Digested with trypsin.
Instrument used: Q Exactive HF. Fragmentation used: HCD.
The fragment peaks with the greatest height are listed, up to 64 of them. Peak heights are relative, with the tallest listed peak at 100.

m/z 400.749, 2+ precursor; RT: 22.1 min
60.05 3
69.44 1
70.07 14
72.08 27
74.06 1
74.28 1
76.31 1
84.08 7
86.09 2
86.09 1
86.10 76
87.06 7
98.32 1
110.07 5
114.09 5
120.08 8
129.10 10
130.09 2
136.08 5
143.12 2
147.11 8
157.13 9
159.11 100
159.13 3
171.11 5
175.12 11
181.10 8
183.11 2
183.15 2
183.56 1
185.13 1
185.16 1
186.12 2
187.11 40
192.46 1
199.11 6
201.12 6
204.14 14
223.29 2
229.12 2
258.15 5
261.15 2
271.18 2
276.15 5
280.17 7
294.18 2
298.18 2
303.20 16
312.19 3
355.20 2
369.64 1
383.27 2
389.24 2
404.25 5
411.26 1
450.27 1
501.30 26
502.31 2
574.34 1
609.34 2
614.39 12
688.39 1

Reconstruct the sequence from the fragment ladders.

Charge 2+ and m/z 400.749 put the neutral mass of the precursor at 799.483 Da.

In the y series, reading runs from the C-terminus and begins at water plus a proton (19.018):
y1 147.11: +128.09 = K
y2 204.14: +57.03 = G
y3 303.20: +99.06 = V
y4 404.25: +101.05 = T
y5 501.30: +97.05 = P
y6 614.39: +113.09 = L/I
From the last y ion to the intact peptide (MH+): 186.10 = tentatively S + V, order unknown

Sequence with mass gaps: {186.10}LPTVGK. I and L are not distinguished.

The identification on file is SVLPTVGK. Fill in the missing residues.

186.10 = SV (calculated 186.100)
Total: 799.480 Da calculated, 799.483 Da from the precursor.

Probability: 99%
Peaks accounted for: a1 (60.05), imm P (70.07), imm V (72.08), imm T (74.06), imm K-NH3 (84.08), imm L/I (86.10), y1-H2O (129.10), y1-NH3 (130.09), y1 (147.11), a2 (159.11), int PT-CO (171.11), int PT-H2O (181.10), int TV-H2O (183.11), y2-H2O (186.12), b2 (187.11), int PT (199.11), int TV (201.12), y2 (204.14), int TVG (258.15), int PTV-H2O (280.17), int LPT-H2O (294.18), int PTV (298.18), y3 (303.20), int LPT (312.19), int PTVG (355.20), y4 (404.25), int VLPT (411.26), y5 (501.30), y6 (614.39)